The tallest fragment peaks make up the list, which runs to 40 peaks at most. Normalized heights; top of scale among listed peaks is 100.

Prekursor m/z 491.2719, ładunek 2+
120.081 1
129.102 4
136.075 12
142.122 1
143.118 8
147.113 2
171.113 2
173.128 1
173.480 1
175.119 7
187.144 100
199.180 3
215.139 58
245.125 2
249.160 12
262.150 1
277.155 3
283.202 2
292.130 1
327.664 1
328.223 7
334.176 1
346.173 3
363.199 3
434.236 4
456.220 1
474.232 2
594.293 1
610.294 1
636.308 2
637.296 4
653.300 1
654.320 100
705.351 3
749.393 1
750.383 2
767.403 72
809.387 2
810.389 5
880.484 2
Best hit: TLLS[Phospho]LNLK (prob. 0.55); or TLLALGS[Phospho]VK (prob. 0.05)
The fragments do not clearly separate these candidates.
Observed mass: 980.529 Da
Identified fragments (first sequence): {"y1-H2O": 129.102, "y1": 147.113, "a2": 187.144, "b2": 215.139, "y5(2+)": 327.664, "b3": 328.223, "y5-H2O": 636.308, "y5-NH3": 637.296, "y5": 654.320, "y6-H2O": 749.393, "y6-NH3": 750.383, "y6": 767.403, "y7": 880.484}

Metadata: Organism: Homo sapiens. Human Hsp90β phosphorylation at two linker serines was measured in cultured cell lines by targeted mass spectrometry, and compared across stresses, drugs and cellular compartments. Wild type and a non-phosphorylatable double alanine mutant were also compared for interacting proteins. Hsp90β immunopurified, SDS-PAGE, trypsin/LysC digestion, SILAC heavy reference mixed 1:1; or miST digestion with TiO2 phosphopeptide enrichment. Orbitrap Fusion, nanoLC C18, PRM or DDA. Which instrument? Orbitrap Fusion.